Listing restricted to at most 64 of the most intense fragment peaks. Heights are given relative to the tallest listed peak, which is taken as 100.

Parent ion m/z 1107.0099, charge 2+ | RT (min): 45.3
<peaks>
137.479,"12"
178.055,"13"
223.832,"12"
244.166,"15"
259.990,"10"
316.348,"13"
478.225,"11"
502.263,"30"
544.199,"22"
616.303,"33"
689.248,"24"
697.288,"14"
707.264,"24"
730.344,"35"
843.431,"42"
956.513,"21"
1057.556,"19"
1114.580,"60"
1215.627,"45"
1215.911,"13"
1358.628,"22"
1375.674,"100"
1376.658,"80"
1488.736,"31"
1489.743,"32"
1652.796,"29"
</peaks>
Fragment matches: 244.166 y2, 502.263 y5, 616.303 y6, 730.344 y7, 843.431 y8, 956.513 y9, 1057.556 y10, 1114.580 y11, 1215.627 y12, 1375.674 y13, 1488.736 y14, 1358.628 y13-NH3, 544.199 b7-H2O, 707.264 b8-H2O, 1489.743 y14 iso1
Candidate sequences:
1. SSADGGSYIC(+57.02)TGTLLNNGNSPK - almost certain, 99%
Mods: carbamidomethylation on C10
Chemical formula: C90H145N27O36S
Monoisotopic mass: 2212.0066 Da
Matched intensity: 70%
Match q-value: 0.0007
Measured neutral mass: 2212.005 Da
Residues the ladder does not order: S1-Y8, G18-S20, P21-K22

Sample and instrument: Enzyme: trypsin. MS instrument: Q Exactive | fragmentation: HCD.